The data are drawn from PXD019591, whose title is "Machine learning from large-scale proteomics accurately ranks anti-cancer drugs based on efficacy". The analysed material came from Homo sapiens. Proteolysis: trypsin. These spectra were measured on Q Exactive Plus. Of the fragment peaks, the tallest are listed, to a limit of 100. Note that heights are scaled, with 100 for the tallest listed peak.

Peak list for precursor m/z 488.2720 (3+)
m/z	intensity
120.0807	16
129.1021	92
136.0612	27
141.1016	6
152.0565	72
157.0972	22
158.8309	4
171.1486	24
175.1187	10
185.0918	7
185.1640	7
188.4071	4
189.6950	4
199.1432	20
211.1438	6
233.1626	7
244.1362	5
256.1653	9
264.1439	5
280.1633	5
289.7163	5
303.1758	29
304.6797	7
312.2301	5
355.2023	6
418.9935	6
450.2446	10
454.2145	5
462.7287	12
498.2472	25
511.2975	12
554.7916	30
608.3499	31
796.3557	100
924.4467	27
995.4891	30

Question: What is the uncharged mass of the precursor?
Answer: The expression (m/z − 1.00728) × 3 evaluates to 1461.794 Da.

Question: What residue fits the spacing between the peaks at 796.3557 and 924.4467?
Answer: The gap amounts to 128.0910; the matching residue is lysine (K) at residue mass 128.0950.

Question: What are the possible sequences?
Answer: GVVVLAKSYNEQR
Assignment confidence: confident, 99%

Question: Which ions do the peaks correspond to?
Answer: 175.1187 (y1+), 303.1758 (y2+), 796.3557 (y6+), 924.4467 (y7+), 462.7287 (y7++), 995.4891 (y8+), 498.2472 (y8++), 554.7916 (y9++), 157.0972 (b2+), 256.1653 (b3+), 454.2145 (y7-NH3++), 129.1021 (a2+), 171.1486 (VV-CO internal), 199.1432 (VV internal), 312.2301 (VVL internal)

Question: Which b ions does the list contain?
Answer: b2 and b3.

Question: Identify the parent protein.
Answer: Aldo-keto reductase family 1 member C1 (AKR1C1, Q04828), residues 264 to 276; it is shared, with other genes numbering 3.

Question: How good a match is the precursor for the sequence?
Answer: m/z (calc) = 488.2719; error = +0.1 ppm.

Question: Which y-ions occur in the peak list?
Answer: y1, y2, y6, y7, y8 and y9.